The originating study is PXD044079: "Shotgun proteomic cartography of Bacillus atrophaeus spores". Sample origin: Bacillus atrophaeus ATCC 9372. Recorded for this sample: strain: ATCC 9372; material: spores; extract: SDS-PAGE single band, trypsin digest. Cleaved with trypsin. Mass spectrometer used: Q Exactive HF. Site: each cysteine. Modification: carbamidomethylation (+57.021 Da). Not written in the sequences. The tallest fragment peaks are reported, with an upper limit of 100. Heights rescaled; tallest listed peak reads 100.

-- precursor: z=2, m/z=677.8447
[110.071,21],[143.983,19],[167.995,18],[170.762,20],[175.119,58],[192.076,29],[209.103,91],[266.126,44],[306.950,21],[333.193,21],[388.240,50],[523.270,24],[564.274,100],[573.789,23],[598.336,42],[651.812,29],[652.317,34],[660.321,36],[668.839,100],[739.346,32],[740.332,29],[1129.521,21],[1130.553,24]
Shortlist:
#1 AHGASVTDIDGRR - 99%
Formula: C54H91N21O20; Explained intensity: 55%; Backbone bonds with an ion: 6 of 12; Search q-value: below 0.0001; Protein match: Aminotransferase (BATR1942_02230, A0ABM5LUG0); Protein positions: 34-46; Measured neutral mass: 1353.675 Da; Order not shown by the fragments: A1-H2, A4-V6, T7-D8, I9-D10, G11-R12
Annotated peaks: [(110.071, "imm H"), (175.119, "y1"), (209.103, "b2"), (266.126, "b3"), (388.240, "y3"), (523.270, "b6"), (573.789, "y11(2+)"), (598.336, "y5-H2O"), (668.839, "precursor-H2O(2+)"), (739.346, "b8")]